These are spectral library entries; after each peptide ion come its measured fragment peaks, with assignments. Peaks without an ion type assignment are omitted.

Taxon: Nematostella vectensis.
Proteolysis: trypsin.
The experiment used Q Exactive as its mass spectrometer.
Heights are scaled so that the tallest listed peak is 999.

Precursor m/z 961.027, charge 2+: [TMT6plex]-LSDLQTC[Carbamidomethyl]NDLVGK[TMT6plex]
133.043(47) immonium C(cam)
230.169(999) intact tag
315.258(164) a1
343.253(274) b1
376.274(265) y1
430.285(108) b2
433.296(601) y2
491.154(42) int TC[Carbamidomethyl]ND
532.364(203) y3
545.311(791) b3
645.447(389) y4
658.395(218) b4
758.458(58) a5
760.474(80) y5
786.453(252) b5
874.516(101) y6
887.500(115) b6
1034.548(110) y7
1047.531(40) b7
1135.593(187) y8
1161.573(56) b8
1246.628(55) y9-NH3
1263.653(85) y9
1276.601(357) b9
1376.735(183) y10
1389.683(148) b10
1488.753(136) b11
1491.765(46) y11
1545.780(44) b12
1578.794(108) y12
Probability correct: 99%

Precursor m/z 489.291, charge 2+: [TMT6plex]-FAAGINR
112.087(217) immonium R-NH3
120.081(49) immonium F
157.108(27) y1-H2O
158.092(172) y1-NH3
175.118(752) y1
200.102(25) int AAG
230.169(713) intact tag
272.134(303) y2-NH3
289.160(58) y2
349.242(142) a1
377.237(239) b1
385.218(30) y3-NH3
420.279(45) a2
442.239(38) y4-NH3
448.274(229) b2
491.316(36) a3
513.278(39) y5-NH3
519.311(226) b3
530.303(103) y5
576.332(999) b4
584.313(38) y6-NH3
601.340(243) y6
661.421(159) a5
689.416(246) b5
775.468(29) a6
803.463(64) b6
Probability correct: 99%